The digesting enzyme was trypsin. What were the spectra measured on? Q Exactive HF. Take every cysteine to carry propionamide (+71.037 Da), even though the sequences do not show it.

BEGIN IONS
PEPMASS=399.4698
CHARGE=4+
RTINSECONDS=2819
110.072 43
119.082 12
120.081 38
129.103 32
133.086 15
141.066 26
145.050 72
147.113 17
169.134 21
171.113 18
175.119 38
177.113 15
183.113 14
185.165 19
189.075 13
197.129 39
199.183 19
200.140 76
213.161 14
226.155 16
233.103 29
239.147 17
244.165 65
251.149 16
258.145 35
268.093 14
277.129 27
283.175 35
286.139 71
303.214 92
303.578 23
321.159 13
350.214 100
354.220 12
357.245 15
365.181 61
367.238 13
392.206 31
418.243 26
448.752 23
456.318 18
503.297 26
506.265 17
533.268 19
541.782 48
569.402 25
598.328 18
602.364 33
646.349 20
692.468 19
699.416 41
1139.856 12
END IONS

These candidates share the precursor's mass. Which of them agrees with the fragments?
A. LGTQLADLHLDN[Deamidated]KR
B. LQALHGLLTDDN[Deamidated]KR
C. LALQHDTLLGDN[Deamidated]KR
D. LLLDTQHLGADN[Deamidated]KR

A, which is LGTQLADLHLDN[Deamidated]KR. Looking at matched b and y ions, we get 11 for A, 4 for B, 5 for C and 4 for D.

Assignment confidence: 99%
Identified fragments:
303.214  y2
244.165  a3
541.782  y9++
110.072  imm(H)
175.119  y1
392.206  y6++
418.243  y3
448.752  y7++
646.349  y5
533.268  y4
171.113  b2
598.328  y10++
506.265  y8++